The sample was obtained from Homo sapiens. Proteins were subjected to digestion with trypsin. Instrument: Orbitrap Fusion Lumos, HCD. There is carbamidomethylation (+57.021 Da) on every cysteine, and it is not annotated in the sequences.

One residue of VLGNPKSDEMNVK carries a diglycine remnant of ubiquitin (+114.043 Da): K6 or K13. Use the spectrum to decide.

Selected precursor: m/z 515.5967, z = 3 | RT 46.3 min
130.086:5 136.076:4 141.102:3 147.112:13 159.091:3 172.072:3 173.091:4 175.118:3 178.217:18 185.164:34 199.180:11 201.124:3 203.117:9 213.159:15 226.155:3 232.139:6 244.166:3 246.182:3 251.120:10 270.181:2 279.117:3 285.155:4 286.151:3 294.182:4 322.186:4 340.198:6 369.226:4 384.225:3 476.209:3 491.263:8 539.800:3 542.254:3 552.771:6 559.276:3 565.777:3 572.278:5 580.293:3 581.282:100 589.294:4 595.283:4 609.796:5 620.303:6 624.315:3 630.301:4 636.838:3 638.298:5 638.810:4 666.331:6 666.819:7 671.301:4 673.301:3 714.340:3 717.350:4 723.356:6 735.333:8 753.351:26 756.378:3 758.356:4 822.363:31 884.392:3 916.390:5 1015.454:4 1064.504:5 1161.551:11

On the basis of y1 at 147.112, y6 at 735.333 and y7 at 822.363, the site that fits is K6, not K13. The location is K6: VLGNPK[+114.0429]SDEMNVK.

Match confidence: very high
Annotation:
147.112,y1
246.182,y2
491.263,y4
620.303,y5
735.333,y6
822.363,y7
1064.504,y8
1161.551,y9
581.282,y9 2+
638.298,y10 2+
666.819,y11 2+
723.356,y12 2+
213.159,b2
270.181,b3
384.225,b4
130.086,y1-NH3
572.278,y9-H2O 2+
714.340,y12-H2O 2+
185.164,a2
172.072,int GN
285.155,int LGN
340.198,int PK[+114.0429]
542.254,int PK[+114.0429]SD
671.301,int PK[+114.0429]SDE